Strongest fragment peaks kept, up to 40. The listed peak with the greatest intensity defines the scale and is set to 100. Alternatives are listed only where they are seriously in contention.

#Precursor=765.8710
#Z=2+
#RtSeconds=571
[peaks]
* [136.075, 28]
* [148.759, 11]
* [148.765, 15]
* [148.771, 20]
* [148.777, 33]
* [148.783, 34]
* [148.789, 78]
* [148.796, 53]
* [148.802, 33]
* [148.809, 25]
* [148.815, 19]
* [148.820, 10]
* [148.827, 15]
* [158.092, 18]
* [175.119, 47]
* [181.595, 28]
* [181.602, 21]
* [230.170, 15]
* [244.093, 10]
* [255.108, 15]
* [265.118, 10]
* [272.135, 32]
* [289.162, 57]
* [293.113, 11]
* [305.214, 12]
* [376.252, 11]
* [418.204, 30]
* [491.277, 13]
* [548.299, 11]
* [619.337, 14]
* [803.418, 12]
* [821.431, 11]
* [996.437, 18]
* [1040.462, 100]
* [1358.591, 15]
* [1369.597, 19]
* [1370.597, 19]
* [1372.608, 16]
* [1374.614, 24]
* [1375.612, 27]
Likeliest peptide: [+304.2071]-ADGATTYEENR [confident, 99%]
Mods: a TMTpro tag on the N-terminus
Molecular formula: C57[13C]7H100N16[15N]2O25
Precursor mass error: -0.5 ppm
Intensity explained: 41%
Cleavages seen: 8 of 10
From protein: Sphingosine kinase 2 (Sphk2, Q9JIA7)
Protein positions: 102-112
Residues the ladder does not order: Y7-E8
Labelled peaks:
- 175.119: y1
- 289.162: y2
- 418.204: y3
- 1040.462: y9
- 376.252: b1
- 491.277: b2
- 548.299: b3
- 619.337: b4
- 821.431: b6
- 158.092: y1-NH3
- 272.135: y2-NH3
- 803.418: b6-H2O
- 244.093: DGA internal
- 136.075: imm. Y
- 305.214: whole tag

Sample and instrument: Organism of origin: Mus musculus. A TMTpro 16-plex reference sample built from liver proteomes of eight genetically divergent mouse strains serves as a standard to measure reporter-ion interference, using peptides carrying strain-specific missense variants. The same mixed standard was injected in triplicate with three acquisition methods (high-resolution MS2, SPS-MS3, real-time-search MS3), each with and without FAIMS ion mobility. The sample: material: liver; mixed channels: liver from 8 mouse strains (129S1/SvImJ, A/J, C57BL/6J, CAST/EiJ, NOD/ShiLtJ, NZO/HlLtJ, PWK/PhJ, WSB/EiJ). For digestion, trypsin was used. The instrument in this experiment was Orbitrap Eclipse; ions were fragmented by HCD.